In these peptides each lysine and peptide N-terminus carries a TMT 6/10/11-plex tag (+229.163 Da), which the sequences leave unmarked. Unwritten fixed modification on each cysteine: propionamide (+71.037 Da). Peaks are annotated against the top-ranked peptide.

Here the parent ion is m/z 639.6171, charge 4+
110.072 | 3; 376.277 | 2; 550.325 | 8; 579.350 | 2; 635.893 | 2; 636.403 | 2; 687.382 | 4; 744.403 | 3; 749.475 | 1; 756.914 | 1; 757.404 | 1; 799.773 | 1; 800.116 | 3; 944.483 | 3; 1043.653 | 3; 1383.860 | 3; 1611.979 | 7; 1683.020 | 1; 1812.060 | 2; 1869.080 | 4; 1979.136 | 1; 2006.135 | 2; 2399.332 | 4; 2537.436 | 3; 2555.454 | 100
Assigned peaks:
- 376.277: y1
- 550.325: y2
- 687.382: y3
- 744.403: y4
- 944.483: y6
- 756.914: y11++
- 1043.653: b5
- 579.350: b6++
- 635.893: b7++
- 1383.860: b8
- 1611.979: b10
- 1683.020: b11
- 1812.060: b12
- 1869.080: b13
- 2006.135: b14
- 2555.454: parent
- 110.072: Imm-H
First choice: DLKLDNILLDAEGHCK
Match confidence: high
Next best: none
Mods: only the fixed ones
Molecular formula: C104[13C]12H194N25[15N]3O33S
Theoretical neutral mass: 2554.4397 Da
Share of listed intensity explained: 90%
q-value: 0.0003
Source protein: Protein kinase C epsilon type (Prkce, P16054)
Residues the ladder does not order: D1-D5, L9-D10

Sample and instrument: The sample was prepared from Mus musculus. Sample conditions: material: brain myelin; mixed conditions: wild type and FA2H knockout at 6, 13 and 17 months. The proteins had been digested by trypsin. Spectrometer: LTQ Orbitrap Velos. The peak lists were processed by MaxQuant, which moves fragments of known charge to their 1+ m/z.